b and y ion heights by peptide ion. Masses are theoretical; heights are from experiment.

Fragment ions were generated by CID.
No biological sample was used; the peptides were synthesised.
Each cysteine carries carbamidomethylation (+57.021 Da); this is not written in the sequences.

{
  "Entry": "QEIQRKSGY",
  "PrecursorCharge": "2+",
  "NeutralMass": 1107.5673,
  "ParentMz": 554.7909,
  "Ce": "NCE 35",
  "ms2": [[182.081, 193, "y1"], [239.103, 64, "y2"], [258.108, 258, "b2"], [326.135, 242, "y3"], [369.698, 113, "y6++"], [371.193, 193, "b3"], [392.227, 64, "b6++"], [426.240, 919, "y7++"], [435.743, 370, "b7++"], [454.230, 210, "y4"], [464.254, 999, "b8++"], [490.762, 210, "y8++"], [610.331, 370, "y5"], [655.352, 161, "b5"], [738.389, 403, "y6"], [783.447, 435, "b6"], [851.473, 790, "y7"], [927.501, 16, "b8"], [980.516, 32, "y8"]]
}

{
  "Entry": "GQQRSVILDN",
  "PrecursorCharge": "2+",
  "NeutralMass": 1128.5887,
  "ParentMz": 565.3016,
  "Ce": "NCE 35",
  "ms2": [[186.087, 30, "b2"], [248.088, 420, "y2"], [314.146, 10, "b3"], [328.677, 20, "b6++"], [361.172, 599, "y3"], [385.219, 60, "b7++"], [441.761, 150, "b8++"], [470.247, 70, "b4"], [472.762, 40, "y8++"], [474.256, 270, "y4"], [499.275, 879, "b9++"], [536.791, 50, "y9++"], [557.279, 460, "b5"], [573.324, 10, "y5"], [656.347, 410, "b6"], [660.356, 50, "y6"], [769.432, 999, "b7"], [816.457, 20, "y7"], [882.516, 679, "b8"], [944.516, 50, "y8"], [997.543, 180, "b9"], [1072.575, 40, "y9"]]
}

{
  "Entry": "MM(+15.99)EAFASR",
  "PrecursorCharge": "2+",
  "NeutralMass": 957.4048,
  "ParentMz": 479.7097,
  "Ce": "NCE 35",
  "ms2": [[175.119, 40, "y1"], [262.151, 120, "y2"], [279.083, 280, "b2"], [333.188, 140, "y3"], [408.126, 130, "b3"], [414.189, 240, "y7++"], [551.294, 270, "y5"], [626.231, 50, "b5"], [680.336, 999, "y6"], [697.268, 30, "b6"], [784.300, 10, "b7"], [827.372, 140, "y7"]]
}

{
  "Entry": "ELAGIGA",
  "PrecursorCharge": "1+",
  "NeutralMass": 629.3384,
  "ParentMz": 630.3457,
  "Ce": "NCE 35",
  "ms2": [[243.134, 10, "b2"], [260.160, 30, "y3"], [314.171, 30, "b3"], [317.182, 60, "y4"], [371.193, 130, "b4"], [388.219, 140, "y5"], [484.277, 999, "b5"], [501.303, 20, "y6"], [541.298, 200, "b6"]]
}

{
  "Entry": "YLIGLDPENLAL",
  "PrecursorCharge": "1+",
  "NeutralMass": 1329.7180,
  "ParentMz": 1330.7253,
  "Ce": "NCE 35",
  "ms2": [[560.344, 10, "b5"], [656.361, 360, "y6"], [675.371, 60, "b6"], [771.388, 70, "y7"], [772.424, 10, "b7"], [884.472, 30, "y8"], [901.467, 70, "b8"], [941.494, 140, "y9"], [1015.509, 190, "b9"], [1054.578, 170, "y10"], [1128.594, 839, "b10"], [1199.631, 999, "b11"]]
}

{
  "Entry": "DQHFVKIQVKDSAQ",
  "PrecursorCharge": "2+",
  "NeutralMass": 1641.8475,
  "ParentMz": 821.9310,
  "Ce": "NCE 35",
  "ms2": [[244.093, 10, "b2"], [305.146, 10, "y3"], [381.152, 170, "b3"], [420.173, 30, "y4"], [528.220, 240, "b4"], [548.267, 300, "y5"], [612.348, 90, "b10++"], [627.289, 490, "b5"], [631.859, 30, "y11++"], [647.336, 200, "y6"], [669.862, 210, "b11++"], [700.388, 529, "y12++"], [713.378, 120, "b12++"], [748.896, 999, "b13++"], [755.383, 739, "b6"], [764.418, 679, "y13++"], [775.394, 160, "y7"], [868.468, 150, "b7"], [888.479, 250, "y8"], [996.526, 190, "b8"], [1016.573, 400, "y9"], [1095.595, 330, "b9"], [1115.642, 280, "y10"], [1223.690, 100, "b10"], [1262.710, 200, "y11"], [1338.716, 60, "b11"], [1399.769, 20, "y12"], [1496.786, 30, "b13"]]
}

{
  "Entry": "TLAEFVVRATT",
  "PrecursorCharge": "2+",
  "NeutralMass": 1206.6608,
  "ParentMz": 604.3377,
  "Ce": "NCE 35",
  "ms2": [[215.139, 31, "b2"], [221.113, 21, "y2"], [274.164, 21, "y5++"], [286.176, 21, "b3"], [292.150, 21, "y3"], [397.232, 10, "y7++"], [415.219, 62, "b4"], [448.251, 156, "y4"], [458.766, 73, "b8++"], [461.753, 10, "y8++"], [494.285, 135, "b9++"], [497.272, 42, "y9++"], [544.809, 999, "b10++"], [547.320, 208, "y5"], [553.814, 42, "y10++"], [562.287, 62, "b5"], [646.388, 94, "y6"], [661.356, 73, "b6"], [760.424, 83, "b7"], [793.457, 104, "y7"], [916.525, 177, "b8"], [922.499, 42, "y8"], [987.562, 156, "b9"], [993.536, 104, "y9"], [1088.610, 62, "b10"]]
}

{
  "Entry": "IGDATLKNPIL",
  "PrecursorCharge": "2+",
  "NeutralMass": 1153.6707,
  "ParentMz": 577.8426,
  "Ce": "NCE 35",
  "ms2": [[342.239, 67, "y3"], [357.177, 33, "b4"], [455.753, 400, "b9++"], [456.282, 200, "y4"], [458.225, 67, "b5"], [512.295, 999, "b10++"], [521.301, 67, "y10++"], [584.377, 67, "y5"], [697.461, 133, "y6"], [699.404, 67, "b7"], [798.508, 100, "y7"], [813.446, 200, "b8"], [910.499, 100, "b9"], [1023.583, 33, "b10"]]
}

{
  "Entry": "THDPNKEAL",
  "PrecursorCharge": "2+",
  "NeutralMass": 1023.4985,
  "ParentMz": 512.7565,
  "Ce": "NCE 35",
  "ms2": [[203.139, 70, "y2"], [239.114, 649, "b2"], [332.182, 20, "y3"], [336.190, 90, "y6++"], [347.169, 40, "b6++"], [354.141, 729, "b3"], [393.703, 30, "y7++"], [411.691, 140, "b7++"], [447.209, 999, "b8++"], [451.194, 20, "b4"], [460.277, 30, "y4"], [462.233, 200, "y8++"], [565.237, 70, "b5"], [574.320, 20, "y5"], [671.372, 929, "y6"], [693.331, 100, "b6"], [786.399, 729, "y7"], [822.374, 60, "b7"], [893.411, 70, "b8"]]
}

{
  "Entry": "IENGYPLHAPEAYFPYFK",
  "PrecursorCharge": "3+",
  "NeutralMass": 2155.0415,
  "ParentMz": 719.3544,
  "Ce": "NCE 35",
  "ms2": [[243.134, 60, "b2"], [357.177, 20, "b3"], [498.251, 20, "b9++"], [532.758, 10, "y8++"], [554.297, 40, "y4"], [577.262, 40, "b5"], [581.284, 50, "y9++"], [616.803, 20, "y10++"], [646.817, 20, "b12++"], [685.332, 50, "y11++"], [701.366, 130, "y5"], [790.401, 480, "y13++"], [864.429, 30, "y6"], [871.932, 100, "y14++"], [900.443, 180, "y15++"], [924.457, 10, "b8"], [935.466, 20, "y7"], [957.465, 999, "y16++"], [995.495, 20, "b9"], [1005.475, 20, "b17++"], [1021.986, 120, "y17++"], [1064.509, 80, "y8"], [1161.562, 50, "y9"], [1292.627, 10, "b12"]]
}

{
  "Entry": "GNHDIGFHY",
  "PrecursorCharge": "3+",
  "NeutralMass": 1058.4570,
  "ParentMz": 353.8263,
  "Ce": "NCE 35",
  "ms2": [[182.081, 34, "y1"], [212.582, 68, "b4++"], [233.608, 34, "y3++"], [262.119, 431, "y4++"], [269.124, 352, "b5++"], [297.635, 68, "b6++"], [319.140, 114, "y2"], [424.158, 386, "b4"], [439.699, 79, "b8++"], [444.704, 57, "y7++"], [466.208, 295, "y3"], [501.725, 68, "y8++"], [523.230, 999, "y4"], [537.242, 148, "b5"], [636.314, 23, "y5"]]
}